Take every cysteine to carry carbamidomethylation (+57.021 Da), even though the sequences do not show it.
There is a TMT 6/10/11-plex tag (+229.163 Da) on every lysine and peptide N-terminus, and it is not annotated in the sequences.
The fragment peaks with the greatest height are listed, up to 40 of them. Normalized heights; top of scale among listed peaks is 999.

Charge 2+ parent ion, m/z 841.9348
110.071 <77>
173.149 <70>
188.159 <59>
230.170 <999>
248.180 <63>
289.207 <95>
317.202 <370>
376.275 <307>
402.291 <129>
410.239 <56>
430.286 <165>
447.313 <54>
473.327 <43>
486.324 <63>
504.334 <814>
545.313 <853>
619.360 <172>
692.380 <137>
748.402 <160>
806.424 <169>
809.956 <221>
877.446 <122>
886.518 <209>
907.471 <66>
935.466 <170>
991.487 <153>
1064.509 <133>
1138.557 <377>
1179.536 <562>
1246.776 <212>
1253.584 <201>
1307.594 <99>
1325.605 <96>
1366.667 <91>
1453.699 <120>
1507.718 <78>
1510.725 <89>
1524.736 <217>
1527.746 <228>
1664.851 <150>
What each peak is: {"230.170": "cleaved tag", "289.207": "a1", "317.202": "b1", "376.275": "y1", "402.291": "a2", "430.286": "b2", "486.324": "y2-H2O", "504.334": "y2", "545.313": "b3", "619.360": "y3", "692.380": "b4", "748.402": "y4", "806.424": "b5", "877.446": "y5", "907.471": "a6", "935.466": "b6", "991.487": "y6", "1064.509": "b7", "1138.557": "y7", "1179.536": "b8", "1253.584": "y8", "1307.594": "b9", "1366.667": "y9"}
Proposed peptides: {"SIDFNEEDQK": "99%"}
Modifications: only the fixed ones; Chemical formula: C67[13C]8H117N15[15N]2O26; Matched intensity: 76%; Backbone bonds with an ion: 9 of 9; Observed mass: 1681.855 Da

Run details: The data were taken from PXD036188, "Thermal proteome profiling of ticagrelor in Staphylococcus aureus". Sample from Staphylococcus aureus. Two-dimensional thermal proteome profiling (temperature and ticagrelor concentration) was used to find proteins whose stability or abundance changes when Staphylococcus aureus lysate or live cells are exposed to the antiplatelet drug ticagrelor. This was part of a study of drug combinations in Gram-positive bacteria, where ticagrelor synergised with cationic antibiotics. Conditions of this sample: tmt mix: ticagrelor doses and temperatures (2D thermal proteome profiling). Protein digestion was performed with trypsin. Which instrument? Q Exactive.